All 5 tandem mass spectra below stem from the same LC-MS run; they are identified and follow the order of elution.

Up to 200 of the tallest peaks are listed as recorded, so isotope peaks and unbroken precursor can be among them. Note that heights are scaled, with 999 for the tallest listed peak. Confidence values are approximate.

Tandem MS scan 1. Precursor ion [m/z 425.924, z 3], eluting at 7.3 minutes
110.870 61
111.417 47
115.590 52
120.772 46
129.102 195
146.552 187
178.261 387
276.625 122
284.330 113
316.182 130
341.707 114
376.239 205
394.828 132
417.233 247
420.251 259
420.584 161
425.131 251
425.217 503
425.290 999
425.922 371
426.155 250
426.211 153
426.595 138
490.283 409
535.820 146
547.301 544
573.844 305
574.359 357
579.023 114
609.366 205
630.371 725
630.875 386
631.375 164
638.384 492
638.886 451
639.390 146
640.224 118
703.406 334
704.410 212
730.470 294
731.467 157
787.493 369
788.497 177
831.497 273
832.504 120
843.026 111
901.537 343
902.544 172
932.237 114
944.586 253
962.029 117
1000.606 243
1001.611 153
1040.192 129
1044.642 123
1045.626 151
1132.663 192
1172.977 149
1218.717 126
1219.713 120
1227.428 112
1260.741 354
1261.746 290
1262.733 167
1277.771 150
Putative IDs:
  KMVNGRKITTK, high, 99%
Source protein: DnaJ homolog subfamily B member 6 (DNAJB6, O75190) | Order not fixed by the main ion series: K1-M2
Assignments:
* 730.470 = z6
* 787.493 = z7
* 901.537 = z8
* 1000.606 = z9
* 376.239 = c3
* 490.283 = c4
* 547.301 = c5
* 703.406 = c6
* 831.497 = c7
* 944.586 = c8
* 1045.626 = c9
* 573.844 = c10 2+
* 129.102 = y1-H2O
* 788.497 = z7+H
* 902.544 = z8+H
* 1001.611 = z9+H
* 420.251 = precursor-NH3 3+
* 425.922 = precursor 3+
* 638.384 = precursor 2+
* 420.584 = precursor-NH3 3+ 13C
* 638.886 = precursor 2+ 13C
* 639.390 = precursor 2+ 13C2
* 704.410 = c6 13C
* 832.504 = c7 13C

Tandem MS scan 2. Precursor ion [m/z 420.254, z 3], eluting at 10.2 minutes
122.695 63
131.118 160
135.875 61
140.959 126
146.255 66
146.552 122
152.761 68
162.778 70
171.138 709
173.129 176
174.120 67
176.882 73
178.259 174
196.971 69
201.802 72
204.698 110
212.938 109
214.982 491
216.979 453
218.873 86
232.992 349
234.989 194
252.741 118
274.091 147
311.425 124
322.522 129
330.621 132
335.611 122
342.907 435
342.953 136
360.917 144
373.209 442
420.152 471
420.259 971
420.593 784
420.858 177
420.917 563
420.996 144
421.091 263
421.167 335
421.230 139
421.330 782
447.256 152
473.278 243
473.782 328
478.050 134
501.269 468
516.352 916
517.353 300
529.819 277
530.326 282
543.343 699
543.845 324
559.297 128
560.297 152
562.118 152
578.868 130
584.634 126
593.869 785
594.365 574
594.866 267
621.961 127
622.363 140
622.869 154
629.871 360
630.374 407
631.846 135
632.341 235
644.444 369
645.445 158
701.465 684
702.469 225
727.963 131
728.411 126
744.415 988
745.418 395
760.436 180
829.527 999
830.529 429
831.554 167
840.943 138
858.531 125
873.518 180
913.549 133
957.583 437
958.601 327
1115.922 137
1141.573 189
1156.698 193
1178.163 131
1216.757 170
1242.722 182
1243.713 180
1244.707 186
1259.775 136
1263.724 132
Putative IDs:
  SLIGKKGQQKTA, high, 99%
Source protein: Histone H2A.V (H2AZ2, Q71UI9) | Order not fixed by the main ion series: S1-L2, G4-K5
Assignments:
* 447.256 = y4
* 632.341 = y6
* 760.436 = y7
* 473.278 = y9 2+
* 529.819 = y10 2+
* 559.297 = z5
* 744.415 = z7
* 516.352 = c5
* 644.444 = c6
* 701.465 = c7
* 829.527 = c8
* 957.583 = c9
* 543.343 = c10 2+
* 593.869 = c11 2+
* 745.418 = z7+H
* 873.518 = z8+H
* 173.129 = a2
* 517.353 = c5 13C
* 543.845 = c10 2+ 13C
* 594.365 = c11 2+ 13C
* 594.866 = c11 2+ 13C2
* 645.445 = c6 13C
* 702.469 = c7 13C
* 830.529 = c8 13C

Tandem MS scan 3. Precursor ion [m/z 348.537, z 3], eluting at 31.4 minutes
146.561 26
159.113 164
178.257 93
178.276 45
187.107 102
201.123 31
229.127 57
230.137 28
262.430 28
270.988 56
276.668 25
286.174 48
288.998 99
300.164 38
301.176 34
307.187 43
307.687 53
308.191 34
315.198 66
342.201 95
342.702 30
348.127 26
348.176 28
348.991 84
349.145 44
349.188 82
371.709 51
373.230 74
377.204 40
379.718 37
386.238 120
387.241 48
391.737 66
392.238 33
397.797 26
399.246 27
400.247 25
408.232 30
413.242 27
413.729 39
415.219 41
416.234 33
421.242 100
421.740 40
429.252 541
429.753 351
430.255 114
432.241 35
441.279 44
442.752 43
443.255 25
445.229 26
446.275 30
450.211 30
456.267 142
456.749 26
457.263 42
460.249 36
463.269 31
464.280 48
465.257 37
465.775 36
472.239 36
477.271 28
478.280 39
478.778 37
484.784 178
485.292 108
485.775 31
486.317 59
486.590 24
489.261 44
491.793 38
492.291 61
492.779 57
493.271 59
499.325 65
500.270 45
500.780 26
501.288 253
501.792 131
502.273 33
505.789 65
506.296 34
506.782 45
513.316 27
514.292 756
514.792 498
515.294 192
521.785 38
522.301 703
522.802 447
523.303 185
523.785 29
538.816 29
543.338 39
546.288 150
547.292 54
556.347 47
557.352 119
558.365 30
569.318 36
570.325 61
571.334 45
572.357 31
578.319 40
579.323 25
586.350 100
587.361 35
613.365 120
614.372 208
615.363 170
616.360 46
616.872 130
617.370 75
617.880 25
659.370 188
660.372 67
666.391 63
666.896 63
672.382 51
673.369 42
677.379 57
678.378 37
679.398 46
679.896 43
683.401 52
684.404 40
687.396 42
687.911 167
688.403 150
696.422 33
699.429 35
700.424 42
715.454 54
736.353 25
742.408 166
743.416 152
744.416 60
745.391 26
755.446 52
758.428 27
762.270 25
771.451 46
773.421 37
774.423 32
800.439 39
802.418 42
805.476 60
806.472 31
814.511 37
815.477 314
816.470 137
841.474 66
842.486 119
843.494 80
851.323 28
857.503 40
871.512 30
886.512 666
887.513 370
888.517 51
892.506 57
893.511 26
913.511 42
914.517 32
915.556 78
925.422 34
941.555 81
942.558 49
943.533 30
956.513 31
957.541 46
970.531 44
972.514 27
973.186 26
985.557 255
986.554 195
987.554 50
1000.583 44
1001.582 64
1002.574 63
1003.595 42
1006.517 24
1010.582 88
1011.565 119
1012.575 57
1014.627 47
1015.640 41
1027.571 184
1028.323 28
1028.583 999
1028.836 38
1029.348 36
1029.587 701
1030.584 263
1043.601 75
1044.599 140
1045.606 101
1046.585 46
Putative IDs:
  SVVEGGLRAR, high, 99%
Source protein: Superkiller complex protein 2 (SKIC2, Q15477) | Order not fixed by the main ion series: S1-V2
Assignments:
* 572.357 = y5
* 315.198 = y6 2+
* 758.428 = y7
* 379.718 = y7 2+
* 857.503 = y8
* 429.252 = y8 2+
* 230.137 = z2
* 386.238 = z3
* 556.347 = z5
* 613.365 = z6
* 307.187 = z6 2+
* 742.408 = z7
* 371.709 = z7 2+
* 841.474 = z8
* 421.242 = z8 2+
* 187.107 = b2
* 286.174 = b3
* 415.219 = b4
* 472.239 = b5
* 432.241 = c4
* 489.261 = c5
* 546.288 = c6
* 659.370 = c7
* 815.477 = c8
* 408.232 = c8 2+
* 886.512 = c9
* 229.127 = y2-NH3
* 557.352 = z5+H
* 614.372 = z6+H
* 743.416 = z7+H
* 842.486 = z8+H
* 941.555 = z9+H
* 159.113 = a2
* 522.301 = precursor 2+
* 1043.601 = precursor
* 387.241 = z3 13C
* 421.740 = z8 2+ 13C
* 429.753 = y8 2+ 13C
* 430.255 = y8 2+ 13C2
* 522.802 = precursor 2+ 13C
* 523.303 = precursor 2+ 13C2
* 547.292 = c6 13C
* 660.372 = c7 13C
* 744.416 = z7+H 13C
* 843.494 = z8+H 13C
* 887.513 = c9 13C
* 888.517 = c9 13C2
* 942.558 = z9+H 13C

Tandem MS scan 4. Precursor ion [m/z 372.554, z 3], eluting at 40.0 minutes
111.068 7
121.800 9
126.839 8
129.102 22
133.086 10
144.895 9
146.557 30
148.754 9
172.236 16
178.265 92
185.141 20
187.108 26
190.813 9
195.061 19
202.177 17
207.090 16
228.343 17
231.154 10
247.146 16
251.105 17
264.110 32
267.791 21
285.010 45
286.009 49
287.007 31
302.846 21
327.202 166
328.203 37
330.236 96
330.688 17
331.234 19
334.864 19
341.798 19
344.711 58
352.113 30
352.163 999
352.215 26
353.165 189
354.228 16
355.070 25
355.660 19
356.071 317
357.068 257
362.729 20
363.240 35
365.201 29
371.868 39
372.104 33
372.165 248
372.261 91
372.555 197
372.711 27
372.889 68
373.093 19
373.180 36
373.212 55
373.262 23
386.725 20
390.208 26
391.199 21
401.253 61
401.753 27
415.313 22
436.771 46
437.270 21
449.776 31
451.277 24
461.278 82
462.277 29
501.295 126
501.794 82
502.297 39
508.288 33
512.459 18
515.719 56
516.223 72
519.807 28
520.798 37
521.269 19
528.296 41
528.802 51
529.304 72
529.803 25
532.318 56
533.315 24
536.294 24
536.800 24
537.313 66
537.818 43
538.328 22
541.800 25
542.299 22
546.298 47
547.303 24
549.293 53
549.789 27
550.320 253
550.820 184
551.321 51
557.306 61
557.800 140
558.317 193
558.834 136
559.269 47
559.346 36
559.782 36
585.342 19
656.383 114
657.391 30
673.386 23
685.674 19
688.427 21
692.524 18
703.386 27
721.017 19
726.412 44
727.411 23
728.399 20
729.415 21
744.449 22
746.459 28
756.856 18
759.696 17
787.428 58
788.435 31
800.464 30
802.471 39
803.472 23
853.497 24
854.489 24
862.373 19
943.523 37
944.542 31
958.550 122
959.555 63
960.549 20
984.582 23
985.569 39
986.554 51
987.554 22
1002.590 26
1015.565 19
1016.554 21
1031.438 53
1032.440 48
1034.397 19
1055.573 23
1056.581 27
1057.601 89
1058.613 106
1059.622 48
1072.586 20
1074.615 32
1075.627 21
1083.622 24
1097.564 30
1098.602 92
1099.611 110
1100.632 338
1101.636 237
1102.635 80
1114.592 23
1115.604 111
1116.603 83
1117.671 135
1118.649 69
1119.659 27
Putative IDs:
  RRMARLAEL, high, 99%
Source protein: Ankyrin repeat and LEM domain-containing protein 2 (ANKLE2, Q86XL3) | Order not fixed by the main ion series: none
Assignments:
* 585.342 = z5
* 656.383 = z6
* 787.428 = z7
* 943.523 = z8
* 330.236 = c2
* 461.278 = c3
* 688.427 = c5
* 344.711 = c5 2+
* 401.253 = c6 2+
* 436.771 = c7 2+
* 501.295 = c8 2+
* 657.391 = z6+H
* 788.435 = z7+H
* 372.555 = precursor 3+
* 372.889 = precursor 3+ 13C
* 401.753 = c6 2+ 13C
* 437.270 = c7 2+ 13C
* 462.277 = c3 13C
* 501.794 = c8 2+ 13C
* 502.297 = c8 2+ 13C2

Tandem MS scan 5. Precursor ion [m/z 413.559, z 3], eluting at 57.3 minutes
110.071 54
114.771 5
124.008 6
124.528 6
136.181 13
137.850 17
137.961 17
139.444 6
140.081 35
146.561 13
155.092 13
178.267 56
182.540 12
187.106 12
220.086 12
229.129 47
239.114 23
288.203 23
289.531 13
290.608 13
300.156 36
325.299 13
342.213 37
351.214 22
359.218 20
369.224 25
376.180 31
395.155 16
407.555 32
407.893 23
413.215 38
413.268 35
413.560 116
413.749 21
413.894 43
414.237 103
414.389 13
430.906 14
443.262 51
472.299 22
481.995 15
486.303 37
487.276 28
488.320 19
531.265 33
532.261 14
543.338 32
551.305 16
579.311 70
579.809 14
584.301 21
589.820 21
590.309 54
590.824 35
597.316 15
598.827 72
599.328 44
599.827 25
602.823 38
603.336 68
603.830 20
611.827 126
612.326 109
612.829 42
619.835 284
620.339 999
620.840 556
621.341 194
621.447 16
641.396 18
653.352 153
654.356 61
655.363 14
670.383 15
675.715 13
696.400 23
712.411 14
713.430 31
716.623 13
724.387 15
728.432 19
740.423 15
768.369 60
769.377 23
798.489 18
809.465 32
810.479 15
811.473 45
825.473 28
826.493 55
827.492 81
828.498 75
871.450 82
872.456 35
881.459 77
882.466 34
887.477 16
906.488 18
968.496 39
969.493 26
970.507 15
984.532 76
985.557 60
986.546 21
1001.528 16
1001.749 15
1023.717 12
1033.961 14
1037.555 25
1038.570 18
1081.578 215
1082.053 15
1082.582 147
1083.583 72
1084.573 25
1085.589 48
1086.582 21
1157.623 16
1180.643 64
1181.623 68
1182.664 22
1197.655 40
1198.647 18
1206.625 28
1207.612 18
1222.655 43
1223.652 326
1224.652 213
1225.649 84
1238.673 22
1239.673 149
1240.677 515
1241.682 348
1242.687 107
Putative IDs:
  HTIFHDISLR, high, 99%
Source protein: Small ribosomal subunit protein uS5m (MRPS5, P82675) | Order not fixed by the main ion series: none
Assignments:
* 288.203 = y2
* 488.320 = y4
* 887.477 = y7
* 551.305 = y9 2+
* 359.218 = z3
* 472.299 = z4
* 724.387 = z6
* 871.450 = z7
* 984.532 = z8
* 1085.589 = z9
* 239.114 = b2
* 376.180 = b6 2+
* 155.092 = c1
* 369.224 = c3
* 653.352 = c5
* 768.369 = c6
* 881.459 = c7
* 968.496 = c8
* 1081.578 = c9
* 1084.573 = y9-NH3
* 872.456 = z7+H
* 407.555 = precursor-H2O 3+
* 413.560 = precursor 3+
* 619.835 = precursor 2+
* 110.071 = Imm-H
* 407.893 = precursor-H2O 3+ 13C
* 413.894 = precursor 3+ 13C
* 654.356 = c5 13C
* 655.363 = c5 13C2
* 769.377 = c6 13C
* 882.466 = c7 13C
* 969.493 = c8 13C
* 1082.582 = c9 13C
* 1083.583 = c9 13C2

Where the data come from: Source organism: Homo sapiens. The sample: clinical group: acute myeloid leukemia; extract: HLA-bound peptides (immunoprecipitation). The samples were not digested with a protease. The data were collected using EThcD fragmentation.